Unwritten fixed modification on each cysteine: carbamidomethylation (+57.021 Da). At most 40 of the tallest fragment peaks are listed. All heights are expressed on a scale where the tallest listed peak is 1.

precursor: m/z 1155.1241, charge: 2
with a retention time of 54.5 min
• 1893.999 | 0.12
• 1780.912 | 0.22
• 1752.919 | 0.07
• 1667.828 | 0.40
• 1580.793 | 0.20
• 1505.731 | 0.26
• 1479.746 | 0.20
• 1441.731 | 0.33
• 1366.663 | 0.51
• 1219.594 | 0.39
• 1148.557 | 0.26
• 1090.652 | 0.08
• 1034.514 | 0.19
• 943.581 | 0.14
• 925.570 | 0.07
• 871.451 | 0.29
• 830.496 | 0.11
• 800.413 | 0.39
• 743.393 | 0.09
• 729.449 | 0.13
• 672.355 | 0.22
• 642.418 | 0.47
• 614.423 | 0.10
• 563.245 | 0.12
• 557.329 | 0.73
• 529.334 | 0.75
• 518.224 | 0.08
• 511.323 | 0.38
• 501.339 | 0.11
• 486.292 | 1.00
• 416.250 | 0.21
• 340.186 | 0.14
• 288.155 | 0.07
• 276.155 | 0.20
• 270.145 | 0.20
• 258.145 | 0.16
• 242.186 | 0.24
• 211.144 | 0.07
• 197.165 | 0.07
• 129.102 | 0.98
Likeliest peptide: SSLKLLSTLFANYAGADAPIEK
Reliability: 0.99
Modifications: none
Formula: C105H169N25O33
Theoretical neutral mass: 2308.2315 Da
Matched intensity: 92%
Organism: Homo sapiens
Order not shown by the fragments: S1-L3, P19-I20, E21-K22
Fragment assignments: y2 = 276.155 | y4 = 486.292 | y5 = 557.329 | y6 = 672.355 | y7 = 743.393 | y8 = 800.413 | y9 = 871.451 | y10 = 1034.514 | y11 = 1148.557 | y12 = 1219.594 | y13 = 1366.663 | y14 = 1479.746 | y15 = 1580.793 | y16 = 1667.828 | y17 = 1780.912 | y18 = 1893.999 | b3 = 288.155 | b4 = 416.250 | b5 = 529.334 | b6 = 642.418 | b7 = 729.449 | b8 = 830.496 | b9 = 943.581 | b10 = 1090.652 | b17 = 1752.919 | y1-H2O = 129.102 | y2-H2O = 258.145 | b3-H2O = 270.145 | b5-H2O = 511.323 | b9-H2O = 925.570 | a5 = 501.339 | a6 = 614.423 | internal PI = 211.144 | internal LK = 242.186 | internal PIE = 340.186

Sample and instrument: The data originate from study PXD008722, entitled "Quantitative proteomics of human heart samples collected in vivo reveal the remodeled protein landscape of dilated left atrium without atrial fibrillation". This sample is of Homo sapiens origin. Conditions of this sample: material: right atrium biopsy; clinical group: mitral valve regurgitation; fraction: 6. Proteins were cut into peptides with trypsin. The instrument in this experiment was Q Exactive; ions were fragmented by HCD.